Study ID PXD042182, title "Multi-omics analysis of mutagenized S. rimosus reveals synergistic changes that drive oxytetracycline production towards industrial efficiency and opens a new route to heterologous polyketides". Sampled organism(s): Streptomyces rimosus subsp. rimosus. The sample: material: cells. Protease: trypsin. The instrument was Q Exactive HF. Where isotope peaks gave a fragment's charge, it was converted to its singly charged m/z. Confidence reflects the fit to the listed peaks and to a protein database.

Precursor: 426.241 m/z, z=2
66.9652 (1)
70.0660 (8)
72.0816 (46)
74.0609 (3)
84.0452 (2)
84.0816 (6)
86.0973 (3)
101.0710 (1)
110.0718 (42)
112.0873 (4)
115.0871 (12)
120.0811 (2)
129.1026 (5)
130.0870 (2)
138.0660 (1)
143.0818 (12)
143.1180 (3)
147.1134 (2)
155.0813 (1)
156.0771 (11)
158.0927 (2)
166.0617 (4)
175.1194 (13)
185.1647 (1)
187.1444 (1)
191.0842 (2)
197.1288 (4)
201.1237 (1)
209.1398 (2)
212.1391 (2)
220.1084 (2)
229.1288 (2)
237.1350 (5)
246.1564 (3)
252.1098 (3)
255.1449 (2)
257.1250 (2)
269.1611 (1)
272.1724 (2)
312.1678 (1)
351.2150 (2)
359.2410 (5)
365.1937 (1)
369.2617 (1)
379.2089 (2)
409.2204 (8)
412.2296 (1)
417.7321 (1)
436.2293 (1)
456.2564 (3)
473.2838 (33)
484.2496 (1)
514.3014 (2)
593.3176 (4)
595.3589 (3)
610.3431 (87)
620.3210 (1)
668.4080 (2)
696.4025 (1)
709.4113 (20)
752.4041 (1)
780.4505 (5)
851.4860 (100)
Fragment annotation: y1 156.0771; y2 257.1250; y6 752.4041; b3 369.2617; b5 595.3589; b6 696.4025; y1-H2O 138.0660; a2 185.1647; a6 668.4080; precursor-NH3^2+ 417.7321; RPET internal 484.2496; immonium P 70.0660; immonium V 72.0816; immonium T 74.0609; immonium E-H2O 84.0452; immonium L/I 86.0973; immonium H 110.0718; immonium R-NH3 112.0873
Peptide: VLRPETH
Match probability: 0.85
Lower-ranked matches: other (confidence 0.15)
Modified residues: none
Chemical formula: C37H62N12O11
Backbone bonds with an ion: 4 of 6
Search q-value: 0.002
Observed mass: 850.467 Da
Residues whose order the peaks leave open: L2-R3, P4-E5